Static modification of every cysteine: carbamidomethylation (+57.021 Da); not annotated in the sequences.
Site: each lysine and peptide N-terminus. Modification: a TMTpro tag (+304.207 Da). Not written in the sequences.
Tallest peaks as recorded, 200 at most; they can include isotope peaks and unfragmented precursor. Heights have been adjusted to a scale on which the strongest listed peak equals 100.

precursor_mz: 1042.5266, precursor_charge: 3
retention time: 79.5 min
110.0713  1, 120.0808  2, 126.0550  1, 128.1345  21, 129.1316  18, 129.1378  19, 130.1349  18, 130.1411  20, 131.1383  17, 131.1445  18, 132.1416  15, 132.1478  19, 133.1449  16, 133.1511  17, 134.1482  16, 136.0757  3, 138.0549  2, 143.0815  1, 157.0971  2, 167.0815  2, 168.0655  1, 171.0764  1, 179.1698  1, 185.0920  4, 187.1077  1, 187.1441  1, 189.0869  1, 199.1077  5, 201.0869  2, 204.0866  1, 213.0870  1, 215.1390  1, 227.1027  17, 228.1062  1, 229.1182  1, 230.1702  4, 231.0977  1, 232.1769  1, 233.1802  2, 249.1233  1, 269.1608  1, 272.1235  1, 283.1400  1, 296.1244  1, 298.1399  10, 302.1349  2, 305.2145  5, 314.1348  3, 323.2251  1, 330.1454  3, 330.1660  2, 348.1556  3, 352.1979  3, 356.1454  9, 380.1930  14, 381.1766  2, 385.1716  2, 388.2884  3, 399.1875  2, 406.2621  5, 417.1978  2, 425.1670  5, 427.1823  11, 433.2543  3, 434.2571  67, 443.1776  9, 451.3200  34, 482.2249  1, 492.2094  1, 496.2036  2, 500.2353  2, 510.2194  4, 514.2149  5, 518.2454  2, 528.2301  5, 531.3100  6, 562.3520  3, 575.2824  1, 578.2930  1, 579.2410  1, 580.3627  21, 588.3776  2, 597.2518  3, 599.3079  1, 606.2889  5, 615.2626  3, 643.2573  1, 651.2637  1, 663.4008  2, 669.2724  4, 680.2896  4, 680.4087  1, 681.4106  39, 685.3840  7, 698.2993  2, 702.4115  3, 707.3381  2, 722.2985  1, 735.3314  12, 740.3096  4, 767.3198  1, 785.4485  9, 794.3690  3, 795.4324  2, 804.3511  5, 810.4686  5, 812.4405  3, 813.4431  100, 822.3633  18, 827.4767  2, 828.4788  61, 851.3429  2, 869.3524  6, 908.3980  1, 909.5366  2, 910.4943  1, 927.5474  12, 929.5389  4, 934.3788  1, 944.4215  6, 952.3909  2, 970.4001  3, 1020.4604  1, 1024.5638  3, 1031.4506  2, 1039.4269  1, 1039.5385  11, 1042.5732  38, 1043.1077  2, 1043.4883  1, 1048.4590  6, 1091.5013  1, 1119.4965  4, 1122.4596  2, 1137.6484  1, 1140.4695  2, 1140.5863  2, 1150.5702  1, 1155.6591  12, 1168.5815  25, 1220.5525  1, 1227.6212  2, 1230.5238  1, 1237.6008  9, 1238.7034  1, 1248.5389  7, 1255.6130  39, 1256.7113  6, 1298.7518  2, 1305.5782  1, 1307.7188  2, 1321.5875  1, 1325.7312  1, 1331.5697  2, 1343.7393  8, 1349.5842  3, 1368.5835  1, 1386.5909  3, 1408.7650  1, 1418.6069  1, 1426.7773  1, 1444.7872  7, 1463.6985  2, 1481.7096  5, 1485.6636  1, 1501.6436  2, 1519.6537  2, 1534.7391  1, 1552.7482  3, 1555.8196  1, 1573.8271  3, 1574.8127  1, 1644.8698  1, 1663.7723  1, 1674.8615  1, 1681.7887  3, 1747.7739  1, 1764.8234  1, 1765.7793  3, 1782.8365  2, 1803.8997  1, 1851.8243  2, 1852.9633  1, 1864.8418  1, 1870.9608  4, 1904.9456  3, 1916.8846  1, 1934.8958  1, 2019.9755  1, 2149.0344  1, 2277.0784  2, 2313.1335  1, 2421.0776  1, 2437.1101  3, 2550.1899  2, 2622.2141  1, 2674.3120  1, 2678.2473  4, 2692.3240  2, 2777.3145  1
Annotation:
ion	m/z
y1	451.3200
y2	580.3627
y3	681.4106
y4	828.4788
y5	927.5474
y7	1155.6591
y8	1256.7113
y9	1343.7393
y10	1444.7872
y11	1573.8271
y12	1644.8698
y14	1870.9608
y18	2313.1335
y22	2692.3240
b1	434.2571
b2	531.3100
b4	685.3840
b5	813.4431
b6	910.4943
b7	1039.5385
b8	1168.5815
b9	1255.6130
b11	1481.7096
b12	1552.7482
b13	1681.7887
b14	1782.8365
y2-H2O	562.3520
y3-H2O	663.4008
y4-H2O	810.4686
y5-H2O	909.5366
y6-H2O	1024.5638
y7-H2O	1137.6484
y8-H2O	1238.7034
y9-H2O	1325.7312
y10-H2O	1426.7773
y11-H2O	1555.8196
y14-H2O	1852.9633
y22-H2O	2674.3120
b5-H2O	795.4324
b8-H2O	1150.5702
b9-H2O	1237.6008
b11-H2O	1463.6985
b12-H2O	1534.7391
b13-H2O	1663.7723
b14-H2O	1764.8234
a1	406.2621
a5	785.4485
a8	1140.5863
a9	1227.6212
int. SP-CO	157.0971
int. SP-H2O	167.0815
int. TS-H2O	171.0764
int. SP	185.0920
int. TL-CO	187.1441
int. TS	189.0869
int. PE-CO	199.1077
int. EA	201.0869
int. ET-H2O	213.0870
int. TL	215.1390
int. PE	227.1027
int. LD	229.1182
int. ET	231.0977
int. FT	249.1233
int. PGQ	283.1400
int. ESP-H2O	296.1244
int. PEA	298.1399
int. AET	302.1349
int. ESP	314.1348
int. TLD	330.1660
int. PEE	356.1454
int. PPGQ	380.1930
int. SPEA	385.1716
int. STLD	417.1978
int. PEAE	427.1823
int. PEES	443.1776
int. PEAET	528.2301
int. PPGQPE	606.2889
int. PEAETS	615.2626
int. PEESPE	669.2724
F immonium	120.0808
tag ion	305.2145
tag reporter	128.1345
tag reporter	129.1316
tag reporter	129.1378
tag reporter	130.1349
tag reporter	130.1411
tag reporter	131.1383
tag reporter	131.1445
tag reporter	132.1416
tag reporter	132.1478
tag reporter	133.1449
tag reporter	133.1511
tag reporter	134.1482
int. PE 13C	228.1062
Rank 1: EPPGQPEESPEAETSTLDVFTEK, probability 0.99
Molecular formula: C124[13C]14H215N27[15N]4O50 | Calculated mass: 3124.5585 Da | Intensity explained: 76% | Bonds covered: 19 of 22 | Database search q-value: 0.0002 | Precursor neutral mass: 3124.558 Da | Order taken from the database: P3-G4, P10-E11, L17-D18

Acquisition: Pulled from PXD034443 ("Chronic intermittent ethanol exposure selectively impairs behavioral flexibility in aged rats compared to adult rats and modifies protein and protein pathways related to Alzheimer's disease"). The sample analysed here came from Rattus norvegicus. Sample details: material: hippocampus; time: aged (70 weeks old at start); tmt mix: ethanol gavage and water gavage rats; fraction: 10. Protease: trypsin. Acquisition instrument: Q Exactive HF.